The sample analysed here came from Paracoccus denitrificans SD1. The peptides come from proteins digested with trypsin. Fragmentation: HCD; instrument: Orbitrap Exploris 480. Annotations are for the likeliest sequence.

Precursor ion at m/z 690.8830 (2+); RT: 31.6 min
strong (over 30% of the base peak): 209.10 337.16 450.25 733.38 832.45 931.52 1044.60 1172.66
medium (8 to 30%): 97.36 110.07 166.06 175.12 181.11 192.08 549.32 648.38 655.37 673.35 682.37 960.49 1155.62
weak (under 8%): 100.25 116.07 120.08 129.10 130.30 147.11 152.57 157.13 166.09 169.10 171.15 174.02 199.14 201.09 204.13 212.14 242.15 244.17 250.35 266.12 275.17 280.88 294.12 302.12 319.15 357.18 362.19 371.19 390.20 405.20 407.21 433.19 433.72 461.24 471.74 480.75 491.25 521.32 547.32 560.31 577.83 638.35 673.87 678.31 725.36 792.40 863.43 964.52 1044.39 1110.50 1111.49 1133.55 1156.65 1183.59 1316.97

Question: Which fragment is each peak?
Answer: 175.12 y1; 547.32 y5; 733.38 y7; 832.45 y8; 931.52 y9; 1044.60 y10; 1172.66 y11; 655.37 y12²⁺; 209.10 b2; 337.16 b3; 450.25 b4; 549.32 b5; 648.38 b6; 461.24 b9²⁺; 577.83 y11-H2O²⁺; 319.15 b3-H2O; 181.11 a2; 521.32 a5; 682.37 p-NH3²⁺; 171.15 internal-VV-CO; 199.14 internal-VV; 242.15 internal-QL; 266.12 internal-HQ; 110.07 imm(H)

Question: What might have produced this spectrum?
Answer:
- AHQLVVGESATIR (prob. 0.99)
Looks chimeric with: TGHHPPPAAEDPATMVQSAR (3+), giving 433.19 b4; 560.31 y5; 960.49 y9; 1110.50 b11